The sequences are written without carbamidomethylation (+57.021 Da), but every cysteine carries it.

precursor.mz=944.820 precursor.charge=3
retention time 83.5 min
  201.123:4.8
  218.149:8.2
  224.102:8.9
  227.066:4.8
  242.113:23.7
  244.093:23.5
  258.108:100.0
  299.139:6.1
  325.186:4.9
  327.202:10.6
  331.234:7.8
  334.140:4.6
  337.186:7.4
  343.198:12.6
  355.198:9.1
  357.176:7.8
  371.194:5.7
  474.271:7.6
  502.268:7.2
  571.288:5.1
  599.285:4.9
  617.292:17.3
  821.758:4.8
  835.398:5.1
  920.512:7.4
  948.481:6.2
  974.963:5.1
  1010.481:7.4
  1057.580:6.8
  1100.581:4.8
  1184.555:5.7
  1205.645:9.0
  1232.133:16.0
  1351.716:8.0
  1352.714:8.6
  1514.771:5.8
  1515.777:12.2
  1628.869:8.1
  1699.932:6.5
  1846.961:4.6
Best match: GEAIPGSLFDFALYFFHNYQALLAK
Confidence in the match: 0.90
PTMs: none
Elemental formula: C138H194N30O35
Calculated monoisotopic mass: 2831.4323 Da
Matched intensity: 59%
Cleavages seen: 8 of 24
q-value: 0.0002
Source protein: Malate synthase A (aceB, P08997)
Position in protein: 181-205
Protein's organism: Escherichia coli
Neutral mass: 2831.438 Da
Residues whose order the peaks leave open: G1-A3, P5-L13, N18-L22, A24-K25
Assignments: 218.15 is y2 | 331.23 is y3 | 920.51 is y8 | 1057.58 is y9 | 1351.72 is y11 | 1514.77 is y12 | 258.11 is b3 | 371.19 is b4 | 201.12 is y2-NH3 | 343.20 is a4 | 224.10 is internal PGS-H2O | 242.11 is internal PGS | 334.14 is internal DFA | 355.20 is internal IPGS | 502.27 is internal PGSLF | 571.29 is internal LYFF | 617.29 is internal PGSLFD | 1352.71 is y11 13C

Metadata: Sample from Escherichia coli. Protease for the digest: trypsin. For these measurements the instrument was Q Exactive and fragmentation was done by HCD.